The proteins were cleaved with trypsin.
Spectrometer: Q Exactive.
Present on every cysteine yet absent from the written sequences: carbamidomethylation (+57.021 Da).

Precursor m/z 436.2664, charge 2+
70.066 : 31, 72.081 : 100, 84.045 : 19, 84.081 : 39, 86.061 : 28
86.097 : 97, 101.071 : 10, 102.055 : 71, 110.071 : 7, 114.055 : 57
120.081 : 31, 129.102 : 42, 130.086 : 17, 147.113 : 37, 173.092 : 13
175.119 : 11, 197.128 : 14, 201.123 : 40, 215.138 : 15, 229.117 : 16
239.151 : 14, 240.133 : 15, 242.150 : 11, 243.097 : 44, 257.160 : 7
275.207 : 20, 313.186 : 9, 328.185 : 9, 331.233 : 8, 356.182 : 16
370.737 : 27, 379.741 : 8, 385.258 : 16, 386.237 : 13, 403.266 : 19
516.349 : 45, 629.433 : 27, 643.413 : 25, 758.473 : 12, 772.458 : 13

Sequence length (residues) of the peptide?
It contains 7 residues.

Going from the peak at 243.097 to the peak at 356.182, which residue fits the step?
The gap comes to 113.085. The residue that fits is leucine or isoleucine (L/I), residue mass 113.084.

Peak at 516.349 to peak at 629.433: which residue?
Peak-to-peak difference 113.084; matches leucine or isoleucine (L/I), residue mass 113.084.

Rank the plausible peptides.
- (+42.01)-AELIQKK (confidence 0.99)

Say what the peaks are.
84.045 -> imm E-H2O, 84.081 -> imm K-NH3, 86.061 -> a1, 86.097 -> imm L/I, 101.071 -> imm Q, 102.055 -> imm E, 114.055 -> b1, 129.102 -> y1-H2O, 130.086 -> y1-NH3, 147.113 -> y1, 242.150 -> internal IQ, 243.097 -> b2, 257.160 -> internal QK, 275.207 -> y2, 328.185 -> a3, 356.182 -> b3, 370.737 -> y6-H2O^2, 379.741 -> y6^2, 385.258 -> y3-H2O, 386.237 -> y3-NH3, 403.266 -> y3, 516.349 -> y4, 629.433 -> y5, 758.473 -> y6

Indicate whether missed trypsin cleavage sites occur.
1, on the C-terminal side of K6.

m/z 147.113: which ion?
m/z 147.113 = y1; the last residue (K), charge 1+.

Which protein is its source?
Prefoldin subunit 6 (PFDN6, I0FNG3, Macaca mulatta), residues 2 to 8 (shared; other genes: 7).

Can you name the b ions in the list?
b1, b2 and b3.